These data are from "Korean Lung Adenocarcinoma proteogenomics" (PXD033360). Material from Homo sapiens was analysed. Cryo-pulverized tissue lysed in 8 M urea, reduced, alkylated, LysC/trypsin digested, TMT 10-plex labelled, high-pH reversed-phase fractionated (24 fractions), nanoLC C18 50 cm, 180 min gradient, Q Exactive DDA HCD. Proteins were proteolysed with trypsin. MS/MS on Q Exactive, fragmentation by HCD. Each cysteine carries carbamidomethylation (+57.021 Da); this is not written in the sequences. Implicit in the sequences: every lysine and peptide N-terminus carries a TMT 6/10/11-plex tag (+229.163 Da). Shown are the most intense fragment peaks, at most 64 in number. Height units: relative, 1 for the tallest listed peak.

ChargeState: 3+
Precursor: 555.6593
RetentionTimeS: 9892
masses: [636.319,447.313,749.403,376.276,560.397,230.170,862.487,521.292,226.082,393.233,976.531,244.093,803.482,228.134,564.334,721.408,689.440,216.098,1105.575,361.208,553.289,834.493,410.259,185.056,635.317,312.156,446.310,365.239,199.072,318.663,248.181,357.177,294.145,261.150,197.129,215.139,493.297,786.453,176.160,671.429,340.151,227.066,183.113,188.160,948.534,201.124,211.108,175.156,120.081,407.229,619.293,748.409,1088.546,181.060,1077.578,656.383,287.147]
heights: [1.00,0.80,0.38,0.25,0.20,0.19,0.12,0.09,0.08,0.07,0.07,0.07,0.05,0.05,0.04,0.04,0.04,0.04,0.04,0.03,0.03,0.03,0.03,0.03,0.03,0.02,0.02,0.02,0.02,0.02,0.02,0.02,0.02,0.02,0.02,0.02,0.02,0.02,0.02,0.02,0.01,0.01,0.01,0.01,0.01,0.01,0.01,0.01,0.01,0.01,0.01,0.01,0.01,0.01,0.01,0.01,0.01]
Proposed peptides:
1. YQDILNEIAK | confident, 99%
Modified residues: only the fixed ones; Chemical formula: C70[13C]8H127N15[15N]2O22; Calculated mass: 1663.9551 Da; Precursor error: +0.6 ppm; Explained intensity: 87%; Protein: Ras GTPase-activating-like protein IQGAP2 (IQGAP2, Q13576); Species: Homo sapiens; Neutral mass: 1663.956 Da; Order not shown by the fragments: none
Annotation: 376.276 y1 +K, 447.313 y2 +A, 560.397 y3 +I, 689.440 y4 +E, 803.482 y5 +N, 393.233 b1 +Y, 521.292 b2 +Q, 636.319 b3 +D, 749.403 b4 +I, 862.487 b5 +L, 976.531 b6 +N, 1105.575 b7 +E, 671.429 y4-H2O, 786.453 y5-NH3, 564.334 y8-NH3(2+), 619.293 b3-NH3, 1088.546 b7-NH3, 365.239 a1, 493.297 a2, 721.408 a4, 834.493 a5, 948.534 a6, 1077.578 a7, 216.098 internal QD-CO, 228.134 internal LN, 244.093 internal QD, 357.177 internal QDI, 230.170 tag ion